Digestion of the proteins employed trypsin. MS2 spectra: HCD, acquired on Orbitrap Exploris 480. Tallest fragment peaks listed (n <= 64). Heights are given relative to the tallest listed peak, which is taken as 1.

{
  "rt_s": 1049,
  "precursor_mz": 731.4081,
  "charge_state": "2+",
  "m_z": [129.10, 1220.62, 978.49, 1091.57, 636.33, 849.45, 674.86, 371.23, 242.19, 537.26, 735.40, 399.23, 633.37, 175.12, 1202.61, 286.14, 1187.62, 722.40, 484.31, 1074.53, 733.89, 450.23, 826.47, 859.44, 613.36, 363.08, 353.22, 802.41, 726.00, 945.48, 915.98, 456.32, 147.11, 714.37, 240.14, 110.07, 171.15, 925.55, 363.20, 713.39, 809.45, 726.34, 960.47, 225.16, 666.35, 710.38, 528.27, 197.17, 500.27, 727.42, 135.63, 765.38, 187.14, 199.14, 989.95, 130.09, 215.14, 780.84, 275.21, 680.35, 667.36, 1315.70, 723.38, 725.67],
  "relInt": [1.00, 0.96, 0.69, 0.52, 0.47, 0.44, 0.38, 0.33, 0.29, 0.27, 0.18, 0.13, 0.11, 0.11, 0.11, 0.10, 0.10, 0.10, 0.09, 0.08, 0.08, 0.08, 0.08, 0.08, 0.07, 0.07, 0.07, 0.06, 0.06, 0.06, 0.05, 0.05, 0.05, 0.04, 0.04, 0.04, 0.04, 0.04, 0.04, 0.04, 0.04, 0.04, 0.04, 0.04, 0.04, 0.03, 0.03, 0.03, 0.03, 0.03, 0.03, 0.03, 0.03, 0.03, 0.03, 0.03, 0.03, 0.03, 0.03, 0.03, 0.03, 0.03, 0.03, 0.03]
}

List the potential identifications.
LKEIENVVSSSTR (high, 99%)

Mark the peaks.
internal-VV-CO	171.15
y1	175.12
internal-VV	199.14
b2-NH3	225.16
b2	242.19
b3-H2O	353.22
y3	363.20
b3	371.23
y4	450.23
a4	456.32
b4	484.31
internal-KEIE	500.27
y5	537.26
b5	613.36
y6	636.33
y12-NH3(2+)	666.35
y12(2+)	674.86
b6-NH3	710.38
prec-H2O(2+)	722.40
y7	735.40
b7-NH3	809.45
b7	826.47
y8	849.45
b8	925.55
y9	978.49
y10	1091.57
y11-H2O	1202.61
y11	1220.62

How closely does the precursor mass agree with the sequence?
The error is +12.4 ppm relative to the theoretical m/z of 731.3990.

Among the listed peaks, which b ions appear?
b2, b3, b4, b5, b7 and b8.